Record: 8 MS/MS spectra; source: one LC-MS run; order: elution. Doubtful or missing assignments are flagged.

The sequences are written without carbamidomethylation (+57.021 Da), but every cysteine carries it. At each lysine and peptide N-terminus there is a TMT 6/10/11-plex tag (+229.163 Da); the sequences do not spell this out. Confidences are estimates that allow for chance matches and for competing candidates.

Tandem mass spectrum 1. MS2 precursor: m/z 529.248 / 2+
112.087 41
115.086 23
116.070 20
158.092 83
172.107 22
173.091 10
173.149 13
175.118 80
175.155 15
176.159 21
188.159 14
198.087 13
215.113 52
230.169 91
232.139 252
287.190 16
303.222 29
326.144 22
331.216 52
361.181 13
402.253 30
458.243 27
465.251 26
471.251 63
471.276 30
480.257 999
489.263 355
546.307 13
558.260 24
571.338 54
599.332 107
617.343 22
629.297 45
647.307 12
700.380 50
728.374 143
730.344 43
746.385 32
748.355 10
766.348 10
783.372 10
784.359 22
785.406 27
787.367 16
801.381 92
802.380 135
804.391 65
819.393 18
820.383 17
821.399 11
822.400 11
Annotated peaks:
175.118 → y1
232.139 → y2
361.181 → y3
331.216 → b1
402.253 → b2
158.092 → y1-17
215.113 → y2-17
558.260 → y6-98
629.297 → y7-98
471.276 → b3-98
599.332 → b5-98
728.374 → b6-98
303.222 → a1
480.257 → precursor-98^2
112.087 → imm R-17
230.169 → tag ion
Candidate: TAS(ph)GAEGR
Probability: 0.99
Calculated monoisotopic mass: 1056.4804 Da
Observed mass: 1056.481 Da
Residues whose order the peaks leave open: S3-A5

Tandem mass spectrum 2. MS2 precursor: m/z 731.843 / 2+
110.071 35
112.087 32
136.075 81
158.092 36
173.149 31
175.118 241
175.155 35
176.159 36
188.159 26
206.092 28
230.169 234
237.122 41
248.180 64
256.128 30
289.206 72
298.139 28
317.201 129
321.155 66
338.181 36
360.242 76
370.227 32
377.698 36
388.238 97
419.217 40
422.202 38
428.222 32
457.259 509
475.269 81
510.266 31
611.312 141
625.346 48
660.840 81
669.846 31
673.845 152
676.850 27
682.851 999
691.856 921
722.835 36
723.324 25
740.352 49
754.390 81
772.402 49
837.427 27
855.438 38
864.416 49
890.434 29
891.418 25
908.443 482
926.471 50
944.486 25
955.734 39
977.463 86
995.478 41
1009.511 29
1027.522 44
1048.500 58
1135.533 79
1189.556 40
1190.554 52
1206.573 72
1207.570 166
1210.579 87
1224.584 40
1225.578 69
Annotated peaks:
175.118 → y1
338.181 → y2
510.266 → y4
611.312 → y5
740.352 → y6
908.443 → y8
317.201 → b1
388.238 → b2
723.324 → b5
158.092 → y1-17
321.155 → y2-17
422.202 → y3-17
890.434 → y8-18
891.418 → y8-17
977.463 → y9-98
1048.500 → y10-98
370.227 → b2-18
457.259 → b3-98
625.346 → b5-98
754.390 → b6-98
855.438 → b7-98
926.471 → b8-98
1027.522 → b9-98
289.206 → a1
360.242 → a2
682.851 → precursor-98^2
722.835 → precursor-18^2
298.139 → int. PAE
112.087 → imm R-17
136.075 → imm Y
230.169 → tag ion
Candidate: SAS(ph)PAETATYR
Probability: 0.99
Calculated monoisotopic mass: 1461.6704 Da
Protein match: Uncharacterized protein (CHLRE_01g034500v5, A0A2K3E742)
Protein positions: 313-323
Observed mass: 1461.671 Da
Residues whose order the peaks leave open: P4-A5, A8-T9

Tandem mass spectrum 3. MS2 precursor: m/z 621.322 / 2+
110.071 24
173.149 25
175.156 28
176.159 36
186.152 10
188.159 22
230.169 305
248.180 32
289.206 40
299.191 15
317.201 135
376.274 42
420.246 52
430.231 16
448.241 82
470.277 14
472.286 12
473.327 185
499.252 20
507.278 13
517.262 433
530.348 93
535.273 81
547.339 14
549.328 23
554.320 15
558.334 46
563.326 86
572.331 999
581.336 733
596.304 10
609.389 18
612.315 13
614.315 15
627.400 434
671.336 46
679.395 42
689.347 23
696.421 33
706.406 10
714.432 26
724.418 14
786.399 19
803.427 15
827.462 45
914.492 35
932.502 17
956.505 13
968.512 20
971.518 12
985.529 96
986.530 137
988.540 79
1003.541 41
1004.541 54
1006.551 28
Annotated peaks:
376.274 → y1
473.327 → y2
530.348 → y3
627.400 → y4
317.201 → b1
448.241 → b2
609.389 → y4-18
696.421 → y5-98
827.462 → y6-98
430.231 → b2-18
517.262 → b3-98
614.315 → b4-98
671.336 → b5-98
289.206 → a1
420.246 → a2
572.331 → precursor-98^2
612.315 → precursor-18^2
230.169 → tag ion
Candidate: SMS(ph)PGPK
Probability: 0.99
Calculated monoisotopic mass: 1240.6293 Da
Protein match: Uncharacterized protein (CHLRE_15g639100v5, A0A2K3CWR1)
Protein positions: 326-332
Observed mass: 1240.629 Da
Residues whose order the peaks leave open: none

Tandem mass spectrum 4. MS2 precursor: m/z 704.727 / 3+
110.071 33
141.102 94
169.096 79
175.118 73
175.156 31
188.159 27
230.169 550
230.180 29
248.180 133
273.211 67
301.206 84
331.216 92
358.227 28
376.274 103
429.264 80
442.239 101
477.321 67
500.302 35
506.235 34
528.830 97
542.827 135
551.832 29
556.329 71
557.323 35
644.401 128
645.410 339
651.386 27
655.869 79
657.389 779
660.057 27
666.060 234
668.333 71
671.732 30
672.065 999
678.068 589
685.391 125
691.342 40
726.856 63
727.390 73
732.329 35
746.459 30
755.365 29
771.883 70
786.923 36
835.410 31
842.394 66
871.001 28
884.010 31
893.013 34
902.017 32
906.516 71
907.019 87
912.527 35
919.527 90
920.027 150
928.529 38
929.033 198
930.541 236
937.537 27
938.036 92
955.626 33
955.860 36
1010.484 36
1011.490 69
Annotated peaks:
376.274 → y1
477.321 → y2
645.410 → y4
746.459 → y5
930.541 → y7
644.401 → y8^2
301.206 → b1
358.227 → b2
429.264 → b3
500.302 → b4
557.323 → b5
912.527 → y7-18
727.390 → b7-98
542.827 → b8-98^2
685.391 → b11-98^2
273.211 → a1
672.065 → precursor-98^3
230.169 → tag ion
Candidate: AGAAGTS(ph)KPSTPATK
Probability: 0.75
Competing matches: AGAAGT(ph)SKPSTPATK, probability 0.20
Too few site-determining ions to place the modification firmly.
Protein match: Uncharacterized protein (CHLRE_01g029350v5, A0A2K3E6N2)
Protein positions: 314-328
Observed mass: 2111.159 Da

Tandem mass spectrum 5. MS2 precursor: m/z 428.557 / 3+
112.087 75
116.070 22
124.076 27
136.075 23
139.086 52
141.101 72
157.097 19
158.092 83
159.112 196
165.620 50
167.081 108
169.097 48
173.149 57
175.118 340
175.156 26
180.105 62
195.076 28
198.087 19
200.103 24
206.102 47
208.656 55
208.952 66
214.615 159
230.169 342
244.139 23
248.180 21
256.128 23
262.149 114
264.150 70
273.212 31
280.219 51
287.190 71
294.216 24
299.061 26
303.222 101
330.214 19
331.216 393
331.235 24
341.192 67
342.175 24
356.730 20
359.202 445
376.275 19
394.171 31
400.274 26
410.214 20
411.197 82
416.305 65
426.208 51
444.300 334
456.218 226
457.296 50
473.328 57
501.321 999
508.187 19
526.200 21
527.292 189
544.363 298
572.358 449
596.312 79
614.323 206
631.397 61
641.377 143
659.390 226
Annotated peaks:
175.118 → y1
262.149 → y2
359.202 → y3
180.105 → y3^2
526.200 → y4
331.216 → b1
444.300 → b2
501.321 → b3
572.358 → b4
659.390 → b5
158.092 → y1-17
244.139 → y2-18
341.192 → y3-18
342.175 → y3-17
508.187 → y4-18
214.615 → y4-98^2
527.292 → y5-98
264.150 → y5-98^2
614.323 → y6-98
641.377 → b5-18
303.222 → a1
416.305 → a2
473.328 → a3
544.363 → a4
631.397 → a5
112.087 → imm R-17
230.169 → tag ion
Candidate: TLGASVS(ph)PSR
Probability: 0.99
Calculated monoisotopic mass: 1282.6485 Da
Protein match: Central pair complex 1 (CPC1, Q6J4H1)
Protein positions: 120-129
Observed mass: 1282.649 Da
Residues whose order the peaks leave open: none

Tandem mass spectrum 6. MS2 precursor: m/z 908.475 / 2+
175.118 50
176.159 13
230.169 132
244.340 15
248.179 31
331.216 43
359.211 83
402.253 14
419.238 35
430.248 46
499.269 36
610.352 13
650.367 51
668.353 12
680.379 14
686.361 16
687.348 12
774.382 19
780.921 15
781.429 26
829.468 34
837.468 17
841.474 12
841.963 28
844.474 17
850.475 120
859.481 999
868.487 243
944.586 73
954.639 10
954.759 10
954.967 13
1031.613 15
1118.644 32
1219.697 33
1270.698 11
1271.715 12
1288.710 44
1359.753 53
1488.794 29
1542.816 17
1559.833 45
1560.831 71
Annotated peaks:
175.118 → y1
419.238 → y3
944.586 → y6
1031.613 → y7
1118.644 → y8
1219.697 → y9
610.352 → y9^2
359.211 → b1
430.248 → b2
1288.710 → y10-98
1359.753 → y11-98
680.379 → y11-98^2
499.269 → b3-98
687.348 → b5-98
774.382 → b6-98
650.367 → b9-98^2
331.216 → a1
402.253 → a2
859.481 → precursor-98^2
230.169 → tag ion
Candidate: EAS(ph)TSSPAKPFR
Probability: 0.99
Calculated monoisotopic mass: 1814.9334 Da
Protein match: Uncharacterized protein (CHLRE_17g723200v5, A0A2K3CQF5)
Protein positions: 152-163
Observed mass: 1814.935 Da
Residues whose order the peaks leave open: P7-K9, P10-F11

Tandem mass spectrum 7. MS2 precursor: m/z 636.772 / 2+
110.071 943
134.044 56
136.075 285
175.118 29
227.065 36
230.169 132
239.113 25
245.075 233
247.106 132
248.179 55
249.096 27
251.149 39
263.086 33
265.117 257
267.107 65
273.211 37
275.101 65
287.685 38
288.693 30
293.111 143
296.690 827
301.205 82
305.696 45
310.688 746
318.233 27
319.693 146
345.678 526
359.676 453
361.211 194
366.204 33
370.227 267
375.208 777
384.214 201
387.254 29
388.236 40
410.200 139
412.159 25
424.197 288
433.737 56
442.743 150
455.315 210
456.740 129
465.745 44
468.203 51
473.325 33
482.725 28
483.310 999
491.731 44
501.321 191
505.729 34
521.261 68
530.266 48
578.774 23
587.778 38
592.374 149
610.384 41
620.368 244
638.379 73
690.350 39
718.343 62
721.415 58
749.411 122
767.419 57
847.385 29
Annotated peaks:
134.044 → y1
263.086 → y2
301.205 → b1
468.203 → b2
718.343 → b4
359.676 → b4^2
847.385 → b5
424.197 → b5^2
505.729 → b6^2
245.075 → y2-18
370.227 → b2-98
483.310 → b3-98
620.368 → b4-98
310.688 → b4-98^2
749.411 → b5-98
375.208 → b5-98^2
456.740 → b6-98^2
521.261 → b7-98^2
273.211 → a1
690.350 → a4
587.778 → precursor-98^2
239.113 → int. HE-28
249.096 → int. HE-18
251.149 → int. LH
265.117 → int. EY-28
267.107 → int. HE
275.101 → int. EY-18
293.111 → int. EY
110.071 → imm H
136.075 → imm Y
230.169 → tag ion
Candidate: AS(ph)LHEYED
Probability: 0.99
Calculated monoisotopic mass: 1271.5274 Da
Observed mass: 1271.529 Da
Residues whose order the peaks leave open: L3-H4

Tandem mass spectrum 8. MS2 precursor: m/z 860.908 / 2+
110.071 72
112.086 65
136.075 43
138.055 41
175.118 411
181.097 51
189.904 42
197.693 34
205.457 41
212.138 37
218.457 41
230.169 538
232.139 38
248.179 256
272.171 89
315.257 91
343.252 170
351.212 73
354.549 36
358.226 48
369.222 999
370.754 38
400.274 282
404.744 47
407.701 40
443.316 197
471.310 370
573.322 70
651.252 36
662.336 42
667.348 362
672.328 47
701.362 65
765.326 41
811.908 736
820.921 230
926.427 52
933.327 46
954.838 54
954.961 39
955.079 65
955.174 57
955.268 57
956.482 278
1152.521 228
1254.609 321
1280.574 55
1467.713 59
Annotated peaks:
175.118 → y1
272.171 → y2
369.222 → y3
765.326 → y7
343.252 → b1
400.274 → b2
471.310 → b3
956.482 → b8
351.212 → y3-18
667.348 → y7-98
926.427 → y10-98
1152.521 → y12-98
1280.574 → y14-98
1254.609 → b12-98
315.257 → a1
443.316 → a3
112.086 → imm R-17
230.169 → tag ion
Candidate: LGAPEGSDGSAT(ph)PPR
Probability: 0.90
Competing matches: LGAPEGSDGS(ph)ATPPR, probability 0.05
Too few site-determining ions to place the modification firmly.
Calculated monoisotopic mass: 1719.8032 Da
Protein match: Uncharacterized protein (CHLRE_01g025400v5, A0A2K3E6E5)
Protein positions: 3203-3217
Observed mass: 1719.801 Da
Residues whose order the peaks leave open: P4-D8, G9-T12

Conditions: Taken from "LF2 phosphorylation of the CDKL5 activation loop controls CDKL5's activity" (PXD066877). Source species: Chlamydomonas reinhardtii. Sample details: method: TMT 6-plex, Q Exactive Plus. Digestion of the proteins employed trypsin. Frag. method: HCD.